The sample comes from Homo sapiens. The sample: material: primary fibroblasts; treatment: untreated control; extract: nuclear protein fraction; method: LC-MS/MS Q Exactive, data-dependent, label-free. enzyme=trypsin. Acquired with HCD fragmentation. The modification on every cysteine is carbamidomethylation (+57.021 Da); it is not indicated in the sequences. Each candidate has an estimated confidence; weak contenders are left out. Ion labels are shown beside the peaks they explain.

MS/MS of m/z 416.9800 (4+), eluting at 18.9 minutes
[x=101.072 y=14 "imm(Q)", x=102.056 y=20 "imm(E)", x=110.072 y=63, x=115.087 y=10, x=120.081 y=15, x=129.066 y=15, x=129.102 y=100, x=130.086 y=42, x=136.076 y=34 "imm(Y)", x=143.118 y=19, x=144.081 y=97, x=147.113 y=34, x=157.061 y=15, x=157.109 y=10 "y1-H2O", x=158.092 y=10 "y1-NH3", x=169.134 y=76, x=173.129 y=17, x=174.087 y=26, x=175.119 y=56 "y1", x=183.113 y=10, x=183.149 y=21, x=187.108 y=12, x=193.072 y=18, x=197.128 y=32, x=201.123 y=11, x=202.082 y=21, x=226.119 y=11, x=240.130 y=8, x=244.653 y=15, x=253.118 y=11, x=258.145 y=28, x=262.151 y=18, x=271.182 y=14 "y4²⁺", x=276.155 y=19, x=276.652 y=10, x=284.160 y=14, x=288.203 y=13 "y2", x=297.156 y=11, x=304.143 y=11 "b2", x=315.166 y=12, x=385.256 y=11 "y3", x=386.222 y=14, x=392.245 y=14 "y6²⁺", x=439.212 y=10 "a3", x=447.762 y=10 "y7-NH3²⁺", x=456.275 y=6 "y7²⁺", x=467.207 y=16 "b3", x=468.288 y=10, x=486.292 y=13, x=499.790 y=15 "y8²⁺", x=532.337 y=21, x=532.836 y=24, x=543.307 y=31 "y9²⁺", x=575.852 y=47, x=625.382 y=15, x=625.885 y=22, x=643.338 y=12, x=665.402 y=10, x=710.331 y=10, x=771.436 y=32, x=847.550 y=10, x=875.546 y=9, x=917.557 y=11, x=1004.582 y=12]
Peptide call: M(ox)RYISSQIERPIR [99%]
PTMs: oxidation on M1; Monoisotopic mass: 1663.8828 Da; Share of listed intensity explained: 21%; Bond coverage: 10 of 12; Protein: U5 small nuclear ribonucleoprotein 200 kDa helicase (SNRNP200, O75643); Protein positions: 1474-1486; Organism: Homo sapiens; Neutral mass: 1663.891 Da